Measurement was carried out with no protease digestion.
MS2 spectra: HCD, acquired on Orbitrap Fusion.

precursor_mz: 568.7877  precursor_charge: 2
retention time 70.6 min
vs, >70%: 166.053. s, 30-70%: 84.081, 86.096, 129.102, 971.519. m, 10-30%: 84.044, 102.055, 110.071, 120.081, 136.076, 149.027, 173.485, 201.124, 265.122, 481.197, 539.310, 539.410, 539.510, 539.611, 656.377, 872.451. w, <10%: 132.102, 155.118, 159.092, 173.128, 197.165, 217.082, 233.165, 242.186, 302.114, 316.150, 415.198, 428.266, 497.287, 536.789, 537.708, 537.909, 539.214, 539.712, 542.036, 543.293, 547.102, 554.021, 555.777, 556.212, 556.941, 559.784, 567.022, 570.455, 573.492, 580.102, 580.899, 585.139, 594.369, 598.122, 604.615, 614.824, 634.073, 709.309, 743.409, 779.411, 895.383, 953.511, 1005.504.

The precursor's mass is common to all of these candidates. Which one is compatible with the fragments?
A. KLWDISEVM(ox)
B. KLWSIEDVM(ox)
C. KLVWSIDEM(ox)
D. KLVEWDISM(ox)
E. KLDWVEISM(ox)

Candidate A.

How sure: 99%
Annotation: imm. E-H2O at 84.044 | imm. K-NH3 at 84.081 | imm. L/I at 86.096 | imm. E at 102.055 | imm. W at 159.092 | y1 at 166.053 | y2-CH4SO at 201.124 | internal SE at 217.082 | b2 at 242.186 | y2 at 265.122 | internal WD at 302.114 | internal DIS at 316.150 | internal LWD at 415.198 | b3 at 428.266 | y4 at 481.197 | parent-CH4SO++ at 536.789 | b4 at 543.293 | parent-H2O++ at 559.784 | b5 at 656.377 | y6 at 709.309 | b6 at 743.409 | b7 at 872.451 | y7 at 895.383 | b8-H2O at 953.511 | b8 at 971.519